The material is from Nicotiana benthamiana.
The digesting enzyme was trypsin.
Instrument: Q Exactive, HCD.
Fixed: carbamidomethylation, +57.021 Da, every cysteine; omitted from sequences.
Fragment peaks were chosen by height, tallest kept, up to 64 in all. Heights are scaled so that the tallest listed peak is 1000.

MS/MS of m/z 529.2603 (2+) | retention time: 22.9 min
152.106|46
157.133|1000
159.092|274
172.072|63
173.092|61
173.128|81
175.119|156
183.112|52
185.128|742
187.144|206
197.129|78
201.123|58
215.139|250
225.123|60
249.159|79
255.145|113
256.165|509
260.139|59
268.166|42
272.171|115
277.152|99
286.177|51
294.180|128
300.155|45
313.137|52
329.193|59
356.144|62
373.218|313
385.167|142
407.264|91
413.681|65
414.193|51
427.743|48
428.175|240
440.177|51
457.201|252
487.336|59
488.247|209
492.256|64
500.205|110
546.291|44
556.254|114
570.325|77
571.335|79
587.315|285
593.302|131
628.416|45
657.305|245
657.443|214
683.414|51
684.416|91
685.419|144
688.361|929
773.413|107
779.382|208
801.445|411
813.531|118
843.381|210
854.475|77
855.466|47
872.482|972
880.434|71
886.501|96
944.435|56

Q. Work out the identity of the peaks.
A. 159.092 immonium W, 175.119 y1, 187.144 a2, 197.129 b2-18, 215.139 b2, 413.681 y6-17(2+), 492.256 y4-64, 556.254 y4, 593.302 y5-64, 657.305 y5, 779.382 y6-64, 843.381 y6, 880.434 y7-64, 944.435 y7

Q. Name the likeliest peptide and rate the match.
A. LTWTAM(+15.99)YR - almost certain, 99%
Probable co-eluting peptide: AIALTVDTPR, 2+, precursor 528.81. Ions: 185.128 b2, 256.165 b3, 272.171 y2, 373.218 y3, 488.247 y4, 587.315 y5, 688.361 y6, 801.445 y7, 872.482 y8